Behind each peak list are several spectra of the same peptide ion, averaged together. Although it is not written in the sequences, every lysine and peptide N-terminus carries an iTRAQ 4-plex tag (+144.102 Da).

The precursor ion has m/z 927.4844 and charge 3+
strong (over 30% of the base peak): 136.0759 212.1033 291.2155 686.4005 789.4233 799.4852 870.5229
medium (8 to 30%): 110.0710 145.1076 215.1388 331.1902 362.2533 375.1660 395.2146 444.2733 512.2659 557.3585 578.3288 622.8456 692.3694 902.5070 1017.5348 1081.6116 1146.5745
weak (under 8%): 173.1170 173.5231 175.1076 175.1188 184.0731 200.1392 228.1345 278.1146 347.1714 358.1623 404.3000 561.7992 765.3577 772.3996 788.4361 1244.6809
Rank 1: WLLEIAPNYYNLEDLPNSEAK, almost certain
PTMs: only the fixed ones | Cleavages seen: 16 of 20
Annotation:
  136.0759 Imm-Y
  145.1076 tag ion
  173.1170 y2-NH3++
  200.1392 NL-CO internal
  212.1033 PN internal
  228.1345 NL internal
  278.1146 NY internal
  291.2155 y1
  331.1902 b1
  358.1623 LED internal
  362.2533 y2
  375.1660 PNY internal
  395.2146 y6++
  444.2733 b2
  557.3585 b3
  578.3288 y4
  686.4005 b4
  692.3694 y5
  765.3577 PNYYNL internal
  772.3996 y6-NH3
  789.4233 y6
  799.4852 b5
  870.5229 b6
  902.5070 y7
  1017.5348 y8
  1081.6116 b8
  1146.5745 y9
  1244.6809 b9

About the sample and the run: The biological source of the sample is Plasmodium falciparum. The fragments were produced by HCD.